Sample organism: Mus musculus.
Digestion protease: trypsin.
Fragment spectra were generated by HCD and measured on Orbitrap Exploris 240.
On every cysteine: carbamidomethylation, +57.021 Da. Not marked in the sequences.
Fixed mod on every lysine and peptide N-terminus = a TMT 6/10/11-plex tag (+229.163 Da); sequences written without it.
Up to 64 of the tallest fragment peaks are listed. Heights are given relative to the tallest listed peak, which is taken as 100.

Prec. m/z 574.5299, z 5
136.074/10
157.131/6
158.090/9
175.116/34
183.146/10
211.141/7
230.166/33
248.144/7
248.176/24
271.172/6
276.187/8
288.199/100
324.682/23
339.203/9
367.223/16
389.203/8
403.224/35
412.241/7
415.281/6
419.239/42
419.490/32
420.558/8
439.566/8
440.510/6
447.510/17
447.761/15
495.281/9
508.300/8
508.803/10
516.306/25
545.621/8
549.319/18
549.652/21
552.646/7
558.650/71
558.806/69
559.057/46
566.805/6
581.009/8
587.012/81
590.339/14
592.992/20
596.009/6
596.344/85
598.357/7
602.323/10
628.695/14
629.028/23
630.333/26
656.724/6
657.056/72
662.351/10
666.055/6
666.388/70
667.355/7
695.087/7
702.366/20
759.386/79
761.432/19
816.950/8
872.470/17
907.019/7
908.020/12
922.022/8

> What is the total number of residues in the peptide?
Its length is 19 residues.

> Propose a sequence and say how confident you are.
1) HQYKEN(+0.98)GKLPLIGDAIDLR (95%)

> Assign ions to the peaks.
288.199 y2, 596.344 b9 3+, 759.386 y7, 558.650 b8 3+, 666.388 b11 3+, 403.224 y3, 175.116 y1, 230.166 intact tag, 630.333 b6 2+, 516.306 y4, 629.028 b10 3+ isotope, 702.366 y6, 761.432 b14 3+, 872.470 y8, 367.223 b1, 628.695 b10 3+, 136.074 immonium Y, 508.803 b4 2+ isotope, 602.323 int(KEN(+0.98)), 183.146 int(LP-CO), 495.281 b2, 339.203 b4 3+, 158.090 y1-NH3, 508.300 b4 2+, 420.558 b6 3+, 439.566 b7 3+, 248.144 b2 2+, 211.141 int(LP), 271.172 y2-NH3, 415.281 int(GK)

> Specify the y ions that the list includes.
y1, y2, y3, y4, y6, y7 and y8.